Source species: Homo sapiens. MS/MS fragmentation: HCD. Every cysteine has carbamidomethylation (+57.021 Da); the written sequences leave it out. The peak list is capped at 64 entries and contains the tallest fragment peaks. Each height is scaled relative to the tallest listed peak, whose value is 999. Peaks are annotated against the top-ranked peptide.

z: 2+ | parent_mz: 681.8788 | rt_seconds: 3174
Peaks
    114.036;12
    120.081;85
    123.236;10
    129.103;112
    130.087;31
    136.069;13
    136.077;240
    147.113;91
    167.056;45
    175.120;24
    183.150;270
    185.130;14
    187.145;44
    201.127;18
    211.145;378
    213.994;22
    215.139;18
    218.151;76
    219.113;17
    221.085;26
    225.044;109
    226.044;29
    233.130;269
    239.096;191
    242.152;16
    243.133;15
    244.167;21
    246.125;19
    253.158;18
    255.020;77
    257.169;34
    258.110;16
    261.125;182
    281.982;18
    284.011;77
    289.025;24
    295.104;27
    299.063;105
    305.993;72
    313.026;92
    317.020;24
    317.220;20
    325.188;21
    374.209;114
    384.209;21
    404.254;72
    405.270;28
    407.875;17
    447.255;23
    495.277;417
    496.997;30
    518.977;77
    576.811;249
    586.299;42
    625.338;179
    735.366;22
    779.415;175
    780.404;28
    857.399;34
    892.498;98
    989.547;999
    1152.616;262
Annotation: 120.08 = imm(F), 129.10 = y1-18, 130.09 = y1-17, 136.08 = imm(Y), 147.11 = y1, 183.15 = a2, 201.13 = y2-17, 211.15 = b2, 218.15 = y2, 233.13 = int. PY-28, 261.13 = int. PY, 317.22 = y3, 325.19 = int. PLN, 374.21 = b3, 404.25 = y4, 495.28 = y9^2, 576.81 = y10^2, 586.30 = int. PLNNF, 625.34 = y11^2, 779.42 = y7, 892.50 = y8, 989.55 = y9, 1152.62 = y10
Peptide candidates:
- LPYPLNNFSVAK: secure, 99%
Modifications: none; Chemical formula: C65H99N15O17; Calculated mass: 1361.7343 Da; Mass error: +6.4 ppm; Explained intensity: 74%; Organism: Homo sapiens; Order not fixed by the main ion series: N6-F8